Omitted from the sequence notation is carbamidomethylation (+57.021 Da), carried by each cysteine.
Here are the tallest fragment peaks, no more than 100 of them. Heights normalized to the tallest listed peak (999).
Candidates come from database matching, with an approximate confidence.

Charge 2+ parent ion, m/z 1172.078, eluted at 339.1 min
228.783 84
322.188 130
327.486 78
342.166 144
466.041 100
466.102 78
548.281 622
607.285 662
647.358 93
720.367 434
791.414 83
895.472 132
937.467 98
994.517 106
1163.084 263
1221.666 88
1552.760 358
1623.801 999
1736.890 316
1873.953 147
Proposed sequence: [Formyl]-AELQHIATDDNLVFTVPEFR (probable, 85%)
Theoretical neutral mass: 2342.1543 Da
Intensity explained: 93%
Bonds covered: 11 of 19
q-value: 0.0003
Source protein: Collagen alpha-3(VI) chain (COL6A3, P12111)
Residues: 387-406
Taxon: Homo sapiens
Precursor neutral mass: 2342.141 Da
Order not fixed by the main ion series: A1-L3, T8-D10, N11-L12, F14-T15, P17-E18, F19-R20
Labelled peaks: 322.188: y2+, 548.281: y4+, 647.358: y5+, 895.472: y7+, 994.517: y8+, 1221.666: y10+, 1552.760: y13+, 1623.801: y14+, 1736.890: y15+, 1873.953: y16+, 937.467: y16++, 342.166: b3+, 607.285: b5+, 720.367: b6+, 791.414: b7+, 1163.084: prec-H2O++

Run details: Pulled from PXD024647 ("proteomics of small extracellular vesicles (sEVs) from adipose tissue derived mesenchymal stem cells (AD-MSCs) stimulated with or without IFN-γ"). The sample comes from Homo sapiens. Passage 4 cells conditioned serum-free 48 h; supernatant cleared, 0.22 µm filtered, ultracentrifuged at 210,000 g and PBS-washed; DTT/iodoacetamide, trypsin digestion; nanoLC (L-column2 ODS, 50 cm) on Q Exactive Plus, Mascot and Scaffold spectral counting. Sample details: strain: adipose tissue-derived mesenchymal stem cells (passage 4); material: small extracellular vesicles from culture supernatant; treatment: none (control); medium: serum-free advanced DMEM with GlutaMAX; time: 48 h conditioning; extract: ultracentrifugation-enriched small extracellular vesicles, tryptic digest. The digestion used trypsin.